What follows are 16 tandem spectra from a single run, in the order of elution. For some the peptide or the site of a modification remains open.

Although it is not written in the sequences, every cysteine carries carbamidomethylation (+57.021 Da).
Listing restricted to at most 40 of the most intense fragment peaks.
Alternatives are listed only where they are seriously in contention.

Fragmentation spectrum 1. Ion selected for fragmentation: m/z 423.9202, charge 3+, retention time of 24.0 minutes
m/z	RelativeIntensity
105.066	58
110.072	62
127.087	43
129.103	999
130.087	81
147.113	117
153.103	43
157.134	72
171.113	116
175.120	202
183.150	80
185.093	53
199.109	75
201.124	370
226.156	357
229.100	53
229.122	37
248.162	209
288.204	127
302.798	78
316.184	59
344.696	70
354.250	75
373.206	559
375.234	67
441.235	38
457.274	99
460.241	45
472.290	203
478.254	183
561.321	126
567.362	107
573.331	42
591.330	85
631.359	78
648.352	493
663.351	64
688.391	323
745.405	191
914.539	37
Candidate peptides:
1) DLKPKPITETK 99%
Elemental formula: C57H100N14O18
Species: Rattus norvegicus
Explained peaks:
129.103 y(1)-18
130.087 y(1)-17
147.113 y(1)
201.124 a(2)
229.122 b(2)
248.162 y(2)
344.696 y(6)^2
354.250 KPK internal
441.235 PITE internal
457.274 y(8)^2
460.241 y(4)-18
478.254 y(4)
573.331 y(5)-18
591.330 y(5)
688.391 y(6)

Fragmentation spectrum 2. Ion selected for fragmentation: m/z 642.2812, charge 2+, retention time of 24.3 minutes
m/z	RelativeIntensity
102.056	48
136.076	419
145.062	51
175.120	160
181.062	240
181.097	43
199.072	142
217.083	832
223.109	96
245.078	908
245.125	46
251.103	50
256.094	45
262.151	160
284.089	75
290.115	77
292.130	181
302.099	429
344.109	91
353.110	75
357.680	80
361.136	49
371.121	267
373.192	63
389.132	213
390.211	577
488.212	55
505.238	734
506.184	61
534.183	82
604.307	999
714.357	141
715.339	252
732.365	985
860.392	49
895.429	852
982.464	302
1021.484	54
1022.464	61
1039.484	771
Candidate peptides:
1) DEGSYQVDQSR 99%
Elemental formula: C51H78N16O23
Explained peaks:
102.056 imm E
136.076 imm Y
145.062 GS internal
175.120 y(1)
217.083 a(2)
223.109 SY-28 internal
245.078 b(2)
245.125 y(2)-17
251.103 SY internal
262.151 y(2)
284.089 b(3)-18
292.130 YQ internal
302.099 b(3)
357.680 y(6)-18^2
361.136 a(4)
371.121 b(4)-18
389.132 b(4)
390.211 y(3)
488.212 y(4)-17
505.238 y(4)
534.183 b(5)-18
604.307 y(5)
714.357 y(6)-18
715.339 y(6)-17
732.365 y(6)
895.429 y(7)
982.464 y(8)
1022.464 y(9)-17
1039.484 y(9)

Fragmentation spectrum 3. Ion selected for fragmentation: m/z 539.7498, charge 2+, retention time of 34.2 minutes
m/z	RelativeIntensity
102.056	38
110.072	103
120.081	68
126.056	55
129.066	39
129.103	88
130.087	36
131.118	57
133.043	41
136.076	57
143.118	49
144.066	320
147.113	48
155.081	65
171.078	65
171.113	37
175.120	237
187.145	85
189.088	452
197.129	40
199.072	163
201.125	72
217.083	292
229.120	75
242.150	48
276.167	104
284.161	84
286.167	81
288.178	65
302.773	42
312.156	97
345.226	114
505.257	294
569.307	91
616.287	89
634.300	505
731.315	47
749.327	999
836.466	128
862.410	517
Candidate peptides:
1) DTLDECGLR 99%
Elemental formula: C42H71N13O18S
Explained peaks:
102.056 imm E
133.043 imm C(cam)
143.118 GL-28 internal
171.113 GL internal
175.120 y(1)
189.088 a(2)
199.072 b(2)-18
201.125 LD-28 internal
217.083 b(2)
229.120 LD internal
312.156 b(3)-18
345.226 y(3)
505.257 y(4)
616.287 y(5)-18
634.300 y(5)
731.315 y(6)-18
749.327 y(6)
862.410 y(7)

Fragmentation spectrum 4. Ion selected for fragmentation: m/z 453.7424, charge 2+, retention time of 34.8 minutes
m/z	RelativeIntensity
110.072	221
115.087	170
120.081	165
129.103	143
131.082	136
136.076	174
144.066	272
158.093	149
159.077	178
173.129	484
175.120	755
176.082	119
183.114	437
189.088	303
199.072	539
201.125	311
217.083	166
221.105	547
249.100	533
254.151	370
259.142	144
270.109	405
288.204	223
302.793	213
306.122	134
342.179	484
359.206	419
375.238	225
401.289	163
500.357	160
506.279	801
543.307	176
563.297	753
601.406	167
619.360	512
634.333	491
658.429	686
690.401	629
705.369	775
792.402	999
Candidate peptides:
1) DTALMVTR 99%
Elemental formula: C37H67N11O13S
Explained peaks:
158.093 y(1)-17
175.120 y(1)
189.088 a(2)
199.072 b(2)-18
217.083 b(2)
259.142 y(2)-17
270.109 b(3)-18
375.238 y(3)
506.279 y(4)
619.360 y(5)
690.401 y(6)
Likely also present: ISAAGFPSR/2 at m/z 453.25, with b(2) 201.125, y(3) 359.206, y(5) 563.297, y(6) 634.333, y(7) 705.369, y(8) 792.402

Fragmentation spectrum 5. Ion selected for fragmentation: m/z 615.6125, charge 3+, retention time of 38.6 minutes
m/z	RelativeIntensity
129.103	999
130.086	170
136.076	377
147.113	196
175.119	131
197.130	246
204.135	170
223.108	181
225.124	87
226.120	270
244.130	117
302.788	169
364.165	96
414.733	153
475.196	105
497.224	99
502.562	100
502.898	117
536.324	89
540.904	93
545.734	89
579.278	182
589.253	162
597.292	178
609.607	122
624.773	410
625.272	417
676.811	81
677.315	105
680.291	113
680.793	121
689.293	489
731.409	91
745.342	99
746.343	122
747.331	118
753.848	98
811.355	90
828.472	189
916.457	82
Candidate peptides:
1) [-17.0265]-QLDKEASYYRDECGK 99%
Elemental formula: C78H117N21O29S
Explained peaks:
129.103 y(1)-18
130.086 y(1)-17
136.076 imm Y
147.113 y(1)
197.130 a(2)
204.135 y(2)
225.124 b(2)
244.130 DK internal
364.165 y(3)
475.196 y(4)-18
502.562 y(12)^3
502.898 y(12)^3 isotope
540.904 y(13)^3
545.734 y(8)^2
579.278 b(5)-18
589.253 y(9)^2
597.292 b(5)
609.607 precursor-18^3
624.773 y(10)^2
625.272 y(10)^2 isotope
676.811 b(11)^2
677.315 b(11)^2 isotope
680.291 y(11)-18^2
680.793 y(11)-18^2 isotope
689.293 y(11)^2

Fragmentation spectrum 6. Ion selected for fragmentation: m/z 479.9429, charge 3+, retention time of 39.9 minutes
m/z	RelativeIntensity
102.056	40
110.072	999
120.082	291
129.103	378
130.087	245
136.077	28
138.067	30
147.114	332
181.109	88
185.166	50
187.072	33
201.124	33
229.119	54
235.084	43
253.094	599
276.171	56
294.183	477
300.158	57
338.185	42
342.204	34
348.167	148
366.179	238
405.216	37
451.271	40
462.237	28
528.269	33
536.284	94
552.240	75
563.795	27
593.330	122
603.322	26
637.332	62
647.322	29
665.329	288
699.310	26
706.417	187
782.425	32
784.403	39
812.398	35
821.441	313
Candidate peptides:
1) VLVSEKLEDLHR 60%
Explained peaks:
102.056 imm E
110.072 imm H
185.166 a(2)
563.795 y(9)^2
782.425 y(6)
Likely also present: HDIIGEFK/2 at m/z 479.76, with y(1) 147.114, b(2) 253.094, y(2) 294.183, b(3) 366.179, b(5) 536.284, y(5) 593.330, b(6) 665.329, y(6) 706.417, b(7) 812.398, y(7) 821.441

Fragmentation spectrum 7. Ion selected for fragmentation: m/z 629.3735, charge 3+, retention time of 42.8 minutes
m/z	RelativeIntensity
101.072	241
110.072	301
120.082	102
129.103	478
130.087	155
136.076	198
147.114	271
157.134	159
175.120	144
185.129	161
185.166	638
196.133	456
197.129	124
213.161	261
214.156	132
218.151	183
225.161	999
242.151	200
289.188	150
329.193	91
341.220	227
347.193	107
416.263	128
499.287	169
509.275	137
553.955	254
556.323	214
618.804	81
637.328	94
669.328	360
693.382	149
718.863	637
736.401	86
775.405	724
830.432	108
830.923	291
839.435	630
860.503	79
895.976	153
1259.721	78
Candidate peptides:
1) ALVTNKPVVSALHGAVPGR 90%
Elemental formula: C84H144N26O23
Explained peaks:
110.072 imm H
157.134 a(2)
175.120 y(1)
185.129 b(2)
329.193 y(3)
347.193 y(7)^2
499.287 b(5)
556.323 y(6)
693.382 y(7)
1259.721 y(13)

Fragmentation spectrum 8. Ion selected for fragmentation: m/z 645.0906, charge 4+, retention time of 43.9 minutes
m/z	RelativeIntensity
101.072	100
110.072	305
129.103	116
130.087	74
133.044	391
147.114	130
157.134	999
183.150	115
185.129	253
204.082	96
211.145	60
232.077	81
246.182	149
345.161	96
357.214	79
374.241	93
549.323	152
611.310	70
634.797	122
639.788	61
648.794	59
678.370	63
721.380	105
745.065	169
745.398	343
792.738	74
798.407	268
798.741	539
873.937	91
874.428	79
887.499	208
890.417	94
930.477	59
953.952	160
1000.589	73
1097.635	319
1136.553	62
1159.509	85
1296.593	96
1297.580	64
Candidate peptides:
1) ALCAEADRLQQSHPLSANQIQVK 90%
Elemental formula: C108H181N35O36S
Explained peaks:
101.072 imm Q
110.072 imm H
129.103 y(1)-18
130.087 y(1)-17
133.044 imm C(cam)
147.114 y(1)
157.134 a(2)
183.150 PL-28 internal
185.129 b(2)
204.082 CA-28 internal
211.145 PL internal
232.077 CA internal
246.182 y(2)
345.161 b(3)
357.214 y(3)-17
374.241 y(3)
549.323 y(10)^2
678.370 y(18)^3
721.380 y(19)^3
745.065 y(20)^3
745.398 y(20)^3 isotope
798.407 y(21)^3
798.741 y(21)^3 isotope
887.499 y(8)
1000.589 y(9)
1097.635 y(10)

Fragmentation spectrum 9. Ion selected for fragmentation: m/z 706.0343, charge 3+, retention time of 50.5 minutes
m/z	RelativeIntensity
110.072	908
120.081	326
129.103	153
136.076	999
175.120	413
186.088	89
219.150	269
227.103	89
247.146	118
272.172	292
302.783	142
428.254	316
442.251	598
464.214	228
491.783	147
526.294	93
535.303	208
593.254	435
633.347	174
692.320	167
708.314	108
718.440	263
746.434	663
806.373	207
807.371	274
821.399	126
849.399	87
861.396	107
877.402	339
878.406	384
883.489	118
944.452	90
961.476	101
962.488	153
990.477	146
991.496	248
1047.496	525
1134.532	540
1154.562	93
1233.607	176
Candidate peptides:
1) RPPAPNLHVSPELFCEPR 99%
Elemental formula: C94H146N28O26S
Explained peaks:
110.072 imm H
120.081 imm F
175.120 y(1)
227.103 PE internal
272.172 y(2)
442.251 b(8)^2
491.783 b(9)^2
526.294 b(10)-18^2
535.303 b(10)^2
633.347 b(6)
708.314 y(5)
718.440 a(7)
746.434 b(7)
821.399 y(6)
883.489 b(8)
962.488 b(17)-18^2
1047.496 y(8)
1134.532 y(9)
1233.607 y(10)
Likely also present: FVSQTNGNLYIANVESSDR/3 at m/z 705.35, with b(2) 247.146, y(4) 464.214, y(5) 593.254, y(6) 692.320, y(8) 877.402, b(9) 961.476

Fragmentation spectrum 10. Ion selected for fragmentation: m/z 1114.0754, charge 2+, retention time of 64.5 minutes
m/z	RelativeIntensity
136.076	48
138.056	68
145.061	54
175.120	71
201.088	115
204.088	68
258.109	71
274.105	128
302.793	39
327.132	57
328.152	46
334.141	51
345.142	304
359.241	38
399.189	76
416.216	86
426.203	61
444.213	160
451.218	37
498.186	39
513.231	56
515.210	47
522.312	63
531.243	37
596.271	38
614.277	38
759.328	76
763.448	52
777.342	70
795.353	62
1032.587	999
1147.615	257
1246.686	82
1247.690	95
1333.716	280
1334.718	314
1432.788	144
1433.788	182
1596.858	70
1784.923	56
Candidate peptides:
1) SGEAVSTYVSVDPATGAIYALR 99%
Elemental formula: C98H155N25O34
Explained peaks:
136.076 imm Y
145.061 b(2)
175.120 y(1)
201.088 EA internal
258.109 GEA internal
274.105 b(3)
327.132 b(4)-18
345.142 b(4)
359.241 y(3)
399.189 SVDP internal
416.216 a(5)
426.203 b(5)-18
444.213 b(5)
451.218 VSTY internal
513.231 b(6)-18
531.243 b(6)
614.277 b(7)-18
763.448 y(7)
777.342 b(8)-18
795.353 b(8)
1032.587 y(10)
1147.615 y(11)
1246.686 y(12)
1247.690 y(12) isotope
1333.716 y(13)
1334.718 y(13) isotope
1432.788 y(14)
1433.788 y(14) isotope

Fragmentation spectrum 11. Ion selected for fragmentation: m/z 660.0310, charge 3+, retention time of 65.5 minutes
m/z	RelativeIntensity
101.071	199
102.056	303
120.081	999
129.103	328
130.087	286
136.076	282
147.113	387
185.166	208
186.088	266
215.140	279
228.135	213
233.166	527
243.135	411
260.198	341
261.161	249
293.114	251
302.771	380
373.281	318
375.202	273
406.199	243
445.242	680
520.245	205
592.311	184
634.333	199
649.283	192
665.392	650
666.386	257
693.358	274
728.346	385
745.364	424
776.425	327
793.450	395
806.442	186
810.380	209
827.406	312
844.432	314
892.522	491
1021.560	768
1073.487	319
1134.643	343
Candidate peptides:
1) IFNANGQVIEVQYEILK 99%
Elemental formula: C91H144N22O27
Explained peaks:
101.071 imm Q
102.056 imm E
120.081 imm F
129.103 y(1)-18
130.087 y(1)-17
136.076 imm Y
147.113 y(1)
186.088 NA internal
215.140 IE-28 internal
228.135 QV internal
233.166 a(2)
243.135 IE internal
260.198 y(2)
261.161 b(2)
293.114 YE internal
373.281 y(3)
375.202 b(3)
406.199 YEI internal
520.245 EVQY internal
665.392 y(5)
728.346 b(7)-17
745.364 b(7)
776.425 y(6)-17
793.450 y(6)
827.406 b(8)-17
844.432 b(8)
892.522 y(7)
1021.560 y(8)
1134.643 y(9)

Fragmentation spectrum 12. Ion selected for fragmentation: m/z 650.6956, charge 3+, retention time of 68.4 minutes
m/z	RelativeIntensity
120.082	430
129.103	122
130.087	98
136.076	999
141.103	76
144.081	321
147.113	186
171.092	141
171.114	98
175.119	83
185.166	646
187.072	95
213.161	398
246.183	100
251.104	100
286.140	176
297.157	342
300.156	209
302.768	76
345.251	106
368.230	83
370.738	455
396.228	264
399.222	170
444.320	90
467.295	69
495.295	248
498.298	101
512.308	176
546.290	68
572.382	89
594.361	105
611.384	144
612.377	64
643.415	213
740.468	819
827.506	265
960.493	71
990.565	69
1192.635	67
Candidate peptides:
1) VILGEVFSDYSPAQVVVK 99%
Elemental formula: C91H144N20O27
Explained peaks:
120.082 imm F
129.103 y(1)-18
130.087 y(1)-17
136.076 imm Y
147.113 y(1)
171.114 LG internal
185.166 a(2)
187.072 GE internal
213.161 b(2)
246.183 y(2)
251.104 YS internal
286.140 GEV internal
297.157 PAQ internal
300.156 LGE internal
345.251 y(3)
370.738 y(7)^2
396.228 PAQV internal
399.222 LGEV internal
444.320 y(4)
495.295 PAQVV internal
512.308 b(5)
572.382 y(5)
594.361 PAQVVV internal
611.384 b(6)
643.415 y(6)
740.468 y(7)
827.506 y(8)
990.565 y(9)
1192.635 y(11)

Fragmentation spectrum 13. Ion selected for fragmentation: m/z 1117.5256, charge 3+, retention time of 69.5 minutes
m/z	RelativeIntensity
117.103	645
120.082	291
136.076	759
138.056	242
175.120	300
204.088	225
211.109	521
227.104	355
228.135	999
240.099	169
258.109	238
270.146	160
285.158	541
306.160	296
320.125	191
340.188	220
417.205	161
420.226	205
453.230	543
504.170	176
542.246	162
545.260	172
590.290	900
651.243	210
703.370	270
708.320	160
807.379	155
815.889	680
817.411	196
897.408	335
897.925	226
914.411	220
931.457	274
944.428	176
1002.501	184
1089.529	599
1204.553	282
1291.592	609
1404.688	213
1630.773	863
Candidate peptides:
1) VQGYDGFFVTSVEQYPELSDSANNIHFMR 99%
Elemental formula: C150H216N38O48S
Explained peaks:
120.082 imm F
136.076 imm Y
175.120 y(1)
211.109 b(2)-17
227.104 PE internal
228.135 b(2)
240.099 EQ-18 internal
258.109 EQ internal
285.158 b(3)
306.160 y(2)
320.125 DGF internal
340.188 PEL internal
453.230 y(3)
542.246 PELSD internal
545.260 y(9)^2
590.290 y(4)
703.370 y(5)
807.379 y(14)-17^2
815.889 y(14)^2
817.411 y(6)
897.408 y(15)^2
914.411 b(8)
931.457 y(7)
1002.501 y(8)
1089.529 y(9)
1204.553 y(10)
1291.592 y(11)
1404.688 y(12)
1630.773 y(14)

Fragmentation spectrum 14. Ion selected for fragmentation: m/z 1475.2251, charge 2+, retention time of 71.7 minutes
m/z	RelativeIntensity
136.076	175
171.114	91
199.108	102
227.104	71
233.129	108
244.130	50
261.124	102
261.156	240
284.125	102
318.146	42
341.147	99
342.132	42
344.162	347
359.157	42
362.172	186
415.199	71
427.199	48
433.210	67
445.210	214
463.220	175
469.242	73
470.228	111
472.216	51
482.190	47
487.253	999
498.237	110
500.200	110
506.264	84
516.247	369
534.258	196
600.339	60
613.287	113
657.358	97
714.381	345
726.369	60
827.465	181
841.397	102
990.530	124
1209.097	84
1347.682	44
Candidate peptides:
1) TPYTAPGESEILDLDDELYLGGLPENK 90%
Elemental formula: C131H201N29O48
Explained peaks:
136.076 imm Y
171.114 a(2)
199.108 b(2)
227.104 PE internal
233.129 PY-28 internal
244.130 y(2)-17
261.124 PY internal
261.156 y(2)
284.125 PGE internal
341.147 PEN internal
344.162 b(3)-18
362.172 b(3)
433.210 PYTA internal
445.210 b(4)-18
463.220 b(4)
469.242 y(4)-18
470.228 y(4)-17
487.253 y(4)
500.200 PGESE internal
506.264 a(5)
516.247 b(5)-18
534.258 b(5)
600.339 y(5)
613.287 PGESEI internal
657.358 y(6)
714.381 y(7)
827.465 y(8)
990.530 y(9)
1347.682 y(12)

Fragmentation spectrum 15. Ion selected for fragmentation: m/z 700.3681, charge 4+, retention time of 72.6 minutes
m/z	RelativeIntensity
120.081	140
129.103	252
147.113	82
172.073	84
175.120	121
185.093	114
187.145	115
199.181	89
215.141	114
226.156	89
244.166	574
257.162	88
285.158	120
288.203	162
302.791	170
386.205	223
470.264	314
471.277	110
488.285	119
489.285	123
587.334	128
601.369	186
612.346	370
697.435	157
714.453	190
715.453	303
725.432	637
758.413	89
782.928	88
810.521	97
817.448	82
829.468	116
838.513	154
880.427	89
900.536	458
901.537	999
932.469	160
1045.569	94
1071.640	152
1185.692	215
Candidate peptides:
1) VRDGIAIITTAASDMLSEHSFIPEPK 90%
Elemental formula: C123H200N32O40S
Explained peaks:
120.081 imm F
129.103 y(1)-18
147.113 y(1)
226.156 y(2)-18
244.166 y(2)
470.264 y(4)
612.346 b(6)
697.435 a(7)
725.432 b(7)
810.521 a(8)
817.448 y(7)
838.513 b(8)
Likely also present: LTNGIWILAELR/2 at m/z 699.91, with y(1) 175.120, b(2) 215.141, y(2) 288.203, b(4) 386.205, y(4) 488.285, y(5) 601.369, y(6) 714.453, y(7) 900.536

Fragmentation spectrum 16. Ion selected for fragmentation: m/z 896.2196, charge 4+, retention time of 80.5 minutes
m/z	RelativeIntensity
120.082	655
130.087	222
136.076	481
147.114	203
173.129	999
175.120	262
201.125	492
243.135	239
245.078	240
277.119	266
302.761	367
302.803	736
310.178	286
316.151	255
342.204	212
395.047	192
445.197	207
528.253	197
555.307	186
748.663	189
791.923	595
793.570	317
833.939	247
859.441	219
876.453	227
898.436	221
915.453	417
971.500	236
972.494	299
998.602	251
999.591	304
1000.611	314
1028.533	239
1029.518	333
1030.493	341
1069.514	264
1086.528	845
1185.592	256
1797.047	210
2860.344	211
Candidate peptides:
1) SLDEIDLSALRDPAGIFELVELVGNGTYGQVYK 90%
Elemental formula: C161H253N39O53
Explained peaks:
120.082 imm F
130.087 y(1)-17
136.076 imm Y
147.114 y(1)
173.129 a(2)
201.125 b(2)
243.135 EI internal
245.078 DE internal
277.119 FE internal
310.178 y(2)
316.151 b(3)
342.204 IDL internal
445.197 b(4)
833.939 b(16)^2
876.453 y(16)-17^2
898.436 y(8)-17
915.453 y(8)
1028.533 b(19)^2
1029.518 y(9)
1069.514 y(10)-17
1086.528 y(10)
1185.592 y(11)

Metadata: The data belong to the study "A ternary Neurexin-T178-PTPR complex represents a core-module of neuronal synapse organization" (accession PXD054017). Species in the dataset: Mus musculus and Rattus norvegicus. Peptides were produced with trypsin as the protease. Fragmented by HCD.